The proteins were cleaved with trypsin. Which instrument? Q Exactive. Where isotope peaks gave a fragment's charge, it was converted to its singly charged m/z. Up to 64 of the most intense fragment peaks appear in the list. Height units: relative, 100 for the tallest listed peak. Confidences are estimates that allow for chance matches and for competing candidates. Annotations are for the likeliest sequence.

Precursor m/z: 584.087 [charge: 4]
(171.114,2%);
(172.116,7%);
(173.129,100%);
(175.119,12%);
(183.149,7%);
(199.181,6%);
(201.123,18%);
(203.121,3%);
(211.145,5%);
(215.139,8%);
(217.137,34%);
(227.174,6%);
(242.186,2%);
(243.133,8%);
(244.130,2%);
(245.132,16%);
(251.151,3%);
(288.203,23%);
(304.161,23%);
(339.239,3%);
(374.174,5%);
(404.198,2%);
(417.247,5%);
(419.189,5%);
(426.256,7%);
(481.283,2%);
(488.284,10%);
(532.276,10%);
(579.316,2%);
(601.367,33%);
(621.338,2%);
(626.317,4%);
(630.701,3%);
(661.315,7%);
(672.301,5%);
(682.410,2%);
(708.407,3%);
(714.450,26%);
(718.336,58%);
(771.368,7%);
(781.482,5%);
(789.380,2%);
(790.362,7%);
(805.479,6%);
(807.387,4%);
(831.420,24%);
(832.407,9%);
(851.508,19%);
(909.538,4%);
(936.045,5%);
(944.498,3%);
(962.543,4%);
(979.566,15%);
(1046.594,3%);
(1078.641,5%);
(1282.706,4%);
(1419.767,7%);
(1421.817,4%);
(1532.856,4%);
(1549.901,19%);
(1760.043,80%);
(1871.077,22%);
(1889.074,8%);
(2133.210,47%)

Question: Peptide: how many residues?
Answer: 20 amino acid residues.

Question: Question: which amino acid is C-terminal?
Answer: R (arginine).

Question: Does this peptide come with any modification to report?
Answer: The answer is no.

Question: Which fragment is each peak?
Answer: 173.13 is a2, 1760.04 is y15, 2133.21 is y18, 217.14 is internal IM-CO, 601.37 is y5, 714.45 is y6, 288.20 is y2, 1871.08 is y16-H2O, 1549.90 is y13, 851.51 is y7, 201.12 is b2, 245.13 is internal IM, 979.57 is y8, 175.12 is y1, 488.28 is y4, 215.14 is internal TL, 243.13 is internal IE, 1889.07 is y16, 426.26 is y7++, 183.15 is internal PL-CO, 199.18 is internal LL-CO, 227.17 is internal LL, 1078.64 is y9, 211.15 is internal PL, 374.17 is internal MIE, 417.25 is y3, 936.05 is y16-H2O++, 1421.82 is y12, 962.54 is y8-NH3, 251.15 is internal HL, 339.24 is internal PLK, 242.19 is internal LK, 481.28 is y8-H2O++, 682.41 is internal PLKETL

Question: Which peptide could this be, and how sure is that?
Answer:
1. SIMIEPLKETLVQHLLAEIR, 99%